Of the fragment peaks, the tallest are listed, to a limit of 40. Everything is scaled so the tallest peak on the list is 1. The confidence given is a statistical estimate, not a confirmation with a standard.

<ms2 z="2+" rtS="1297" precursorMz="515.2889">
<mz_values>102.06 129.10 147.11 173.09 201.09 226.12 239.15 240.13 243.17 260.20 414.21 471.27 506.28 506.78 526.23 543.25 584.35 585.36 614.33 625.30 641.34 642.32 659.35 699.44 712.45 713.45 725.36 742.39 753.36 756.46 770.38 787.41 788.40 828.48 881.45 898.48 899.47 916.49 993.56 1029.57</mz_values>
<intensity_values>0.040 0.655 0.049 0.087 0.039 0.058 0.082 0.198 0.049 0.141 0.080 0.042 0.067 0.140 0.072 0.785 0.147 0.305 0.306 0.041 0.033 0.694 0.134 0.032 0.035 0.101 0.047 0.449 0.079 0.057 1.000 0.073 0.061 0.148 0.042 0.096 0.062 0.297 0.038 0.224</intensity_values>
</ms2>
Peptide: REQEVQKI (99%)
Mods: none; Theoretical neutral mass: 1028.5615 Da; Bond coverage: 5 of 7; Protein match: Periplakin (PPL, O60437); Residues: 780-787; Organism: Homo sapiens; Precursor neutral mass: 1028.563 Da
Annotation:
imm. E: 102.06
y2-NH3: 243.17
y2: 260.20
b3: 414.21
prec-H2O++: 506.28
prec-NH3++: 506.78
b4-NH3: 526.23
b4: 543.25
a5: 614.33
b5-NH3: 625.30
b5: 642.32
a6: 742.39
b6-NH3: 753.36
b6: 770.38
b7-NH3: 881.45
b7: 898.48
prec: 1029.57

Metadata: The biological source of the sample is Homo sapiens. Which protease was used? None; the peptides were measured undigested. The instrument in this experiment was Orbitrap Fusion.